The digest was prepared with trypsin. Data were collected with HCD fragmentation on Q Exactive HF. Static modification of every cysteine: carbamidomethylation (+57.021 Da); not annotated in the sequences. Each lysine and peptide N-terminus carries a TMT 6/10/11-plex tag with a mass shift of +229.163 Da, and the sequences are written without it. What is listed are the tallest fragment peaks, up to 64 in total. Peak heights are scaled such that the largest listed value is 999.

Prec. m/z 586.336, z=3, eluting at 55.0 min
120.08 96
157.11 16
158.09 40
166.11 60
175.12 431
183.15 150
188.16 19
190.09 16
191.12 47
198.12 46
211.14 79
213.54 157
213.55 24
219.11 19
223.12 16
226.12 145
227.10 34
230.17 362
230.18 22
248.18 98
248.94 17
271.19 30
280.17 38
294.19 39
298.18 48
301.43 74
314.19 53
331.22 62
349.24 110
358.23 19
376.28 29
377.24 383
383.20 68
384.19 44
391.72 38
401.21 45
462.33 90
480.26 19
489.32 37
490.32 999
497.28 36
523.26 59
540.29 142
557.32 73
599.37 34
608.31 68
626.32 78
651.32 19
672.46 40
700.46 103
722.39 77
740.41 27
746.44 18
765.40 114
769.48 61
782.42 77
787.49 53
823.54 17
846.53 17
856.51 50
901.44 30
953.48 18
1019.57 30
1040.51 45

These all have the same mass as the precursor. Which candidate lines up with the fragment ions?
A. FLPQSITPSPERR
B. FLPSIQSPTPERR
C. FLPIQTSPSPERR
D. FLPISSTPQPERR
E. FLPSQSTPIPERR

Option D, FLPISSTPQPERR. b and y ion matches: 6 for A, 7 for B, 7 for C, 10 for D and 6 for E.

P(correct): 99%
Assigned peaks:
175.12 → y1
331.22 → y2
166.11 → y2^2
557.32 → y4
782.42 → y6
391.72 → y6^2
377.24 → b1
490.32 → b2
700.46 → b4
787.49 → b5
157.11 → y1-18
158.09 → y1-17
314.19 → y2-17
540.29 → y4-17
765.40 → y6-17
383.20 → y6-17^2
953.48 → y8-17
1040.51 → y9-17
769.48 → b5-18
856.51 → b6-18
349.24 → a1
462.33 → a2
672.46 → a4
183.15 → internal LP-28
198.12 → internal PQ-28
211.14 → internal LP
226.12 → internal PQ
227.10 → internal PE
280.17 → internal PIS-18
298.18 → internal PIS
608.31 → internal PQPER
120.08 → immonium F
230.17 → intact tag